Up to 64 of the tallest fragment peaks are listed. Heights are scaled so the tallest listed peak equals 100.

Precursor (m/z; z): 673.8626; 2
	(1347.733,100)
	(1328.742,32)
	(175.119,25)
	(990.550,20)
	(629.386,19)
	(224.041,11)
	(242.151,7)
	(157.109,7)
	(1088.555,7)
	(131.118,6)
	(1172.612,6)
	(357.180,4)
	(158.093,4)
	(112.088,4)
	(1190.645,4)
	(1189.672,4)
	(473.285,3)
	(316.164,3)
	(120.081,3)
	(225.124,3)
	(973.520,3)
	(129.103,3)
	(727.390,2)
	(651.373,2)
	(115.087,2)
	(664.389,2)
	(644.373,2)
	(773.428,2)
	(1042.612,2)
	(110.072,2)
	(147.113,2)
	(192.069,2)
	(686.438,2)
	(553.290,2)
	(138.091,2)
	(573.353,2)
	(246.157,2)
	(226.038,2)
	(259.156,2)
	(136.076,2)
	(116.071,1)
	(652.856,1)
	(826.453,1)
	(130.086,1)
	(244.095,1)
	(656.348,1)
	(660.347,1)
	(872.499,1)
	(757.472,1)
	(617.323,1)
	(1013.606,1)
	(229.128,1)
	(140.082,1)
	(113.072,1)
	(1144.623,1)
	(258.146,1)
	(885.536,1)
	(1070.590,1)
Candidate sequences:
1) LQDFVDRNLAR, 0.99
Theoretical neutral mass: 1345.7102 Da | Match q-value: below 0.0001 | Protein: Putative ATP-binding protein YdiF (ydiF, O05519) | Residues: 272-282 | Taxon: Bacillus subtilis
Explained peaks: imm. R-NH3 (112.088); imm. F (120.081); y1-H2O (157.109); y1-NH3 (158.093); y1 (175.119); b2-NH3 (225.124); y2-NH3 (229.128); b2 (242.151); y2 (246.157); b3 (357.180); y4 (473.285); y9^2 (553.290); y10^2 (617.323); y5 (629.386); y6-NH3 (727.390); y7-NH3 (826.453); y8-NH3 (973.520); y8 (990.550); y9-NH3 (1088.555); b10 (1172.612)

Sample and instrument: The sample material stems from Bacillus subtilis subsp. subtilis str. 168. The sample: strain: 168. Cleavage enzyme: trypsin. Source instrument: Q Exactive.